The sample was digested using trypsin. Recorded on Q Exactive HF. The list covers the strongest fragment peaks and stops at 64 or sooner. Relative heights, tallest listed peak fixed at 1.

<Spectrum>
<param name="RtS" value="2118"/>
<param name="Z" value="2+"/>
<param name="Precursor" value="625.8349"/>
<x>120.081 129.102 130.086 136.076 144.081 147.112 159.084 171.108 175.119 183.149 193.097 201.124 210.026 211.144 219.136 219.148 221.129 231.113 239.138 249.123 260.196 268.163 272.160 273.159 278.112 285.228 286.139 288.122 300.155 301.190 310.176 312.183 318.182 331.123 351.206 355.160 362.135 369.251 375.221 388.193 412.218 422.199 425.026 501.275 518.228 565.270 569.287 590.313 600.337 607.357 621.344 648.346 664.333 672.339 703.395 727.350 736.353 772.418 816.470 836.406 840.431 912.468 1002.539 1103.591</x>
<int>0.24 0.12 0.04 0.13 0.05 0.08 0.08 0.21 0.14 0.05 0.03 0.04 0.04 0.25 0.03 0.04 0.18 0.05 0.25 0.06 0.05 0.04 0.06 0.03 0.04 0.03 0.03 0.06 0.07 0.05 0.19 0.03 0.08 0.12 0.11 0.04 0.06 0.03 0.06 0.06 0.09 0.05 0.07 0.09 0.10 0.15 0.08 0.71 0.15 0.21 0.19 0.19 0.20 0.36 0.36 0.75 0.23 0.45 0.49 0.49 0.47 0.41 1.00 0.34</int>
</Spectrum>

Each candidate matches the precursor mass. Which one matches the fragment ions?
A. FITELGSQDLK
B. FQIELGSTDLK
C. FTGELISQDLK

C, which is FTGELISQDLK. Series b and y, matched ions: 5 for A, 4 for B and 8 for C.

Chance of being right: 99%
Identified fragments: 120.081 imm. F | 129.102 y1-18 | 130.086 y1-17 | 147.112 y1 | 221.129 a2 | 231.113 b2-18 | 249.123 b2 | 260.196 y2 | 300.155 int GEL | 331.123 int SQD | 375.221 y3 | 590.313 y5 | 703.395 y6 | 1002.539 y9 | 1103.591 y10